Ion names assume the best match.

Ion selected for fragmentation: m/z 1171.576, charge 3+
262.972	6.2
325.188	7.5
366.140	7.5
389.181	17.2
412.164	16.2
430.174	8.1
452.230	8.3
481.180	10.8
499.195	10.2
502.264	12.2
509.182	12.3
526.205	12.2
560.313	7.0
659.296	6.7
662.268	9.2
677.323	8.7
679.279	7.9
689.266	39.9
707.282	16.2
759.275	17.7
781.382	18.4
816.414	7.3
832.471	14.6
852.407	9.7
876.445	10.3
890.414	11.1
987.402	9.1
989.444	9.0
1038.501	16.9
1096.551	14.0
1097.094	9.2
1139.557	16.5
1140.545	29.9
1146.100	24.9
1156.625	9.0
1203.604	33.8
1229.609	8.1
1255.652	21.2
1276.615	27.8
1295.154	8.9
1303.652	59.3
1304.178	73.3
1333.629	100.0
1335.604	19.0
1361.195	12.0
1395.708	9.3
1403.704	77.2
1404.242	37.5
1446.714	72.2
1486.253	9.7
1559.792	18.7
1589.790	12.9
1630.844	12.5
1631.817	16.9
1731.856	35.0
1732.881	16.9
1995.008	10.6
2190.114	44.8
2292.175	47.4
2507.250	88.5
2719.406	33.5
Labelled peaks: 452.230 y3 +NYR, 781.382 y6 +SEL, 852.407 y7 +A, 1038.501 y8 +W, 1139.557 y9 +T, 1276.615 y10 +H, 1333.629 y11 +G, 1446.714 y12 +L, 1559.792 y13 +I, 1630.844 y14 +A, 1731.856 y15 +T, 2190.114 y19, 1146.100 y20++ +T, 1203.604 y21++ +D, 2507.250 y22 +T, 1303.652 y23++ +V, 2719.406 y24 +I, 1403.704 y25++ +S, 430.174 b3 +EWN, 707.282 b5 +NY, 677.323 y5-NH3, 1295.154 y23-NH3++, 412.164 b3-H2O, 526.205 b4-H2O, 689.266 b5-H2O, 989.444 b8-NH3, 1229.609 b22-NH3++, 679.279 a5
Interpretation: EWNNYSIVTDTPVYVTAILGHTWASELNYR
ID confidence: very strong
Explained intensity: 61%
Source protein: Nebulin isoform X1 (neb, A0AC58GGB3)
Residues: 4369-4398
Organism: Danio rerio
Observed mass: 3511.706 Da
Residues whose order the peaks leave open: E1-N3, N4-Y5, P12-V15, S25-L27, N28-R30

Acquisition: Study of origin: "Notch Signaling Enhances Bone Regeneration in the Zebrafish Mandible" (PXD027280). The sample derives from Danio rerio. Experimental condition: material: regenerating mandible tissue. The peptides result from digestion with trypsin. Tandem mass spectra were obtained on Q Exactive HF. The peak lists were processed by MaxQuant, which moves fragments of known charge to their 1+ m/z.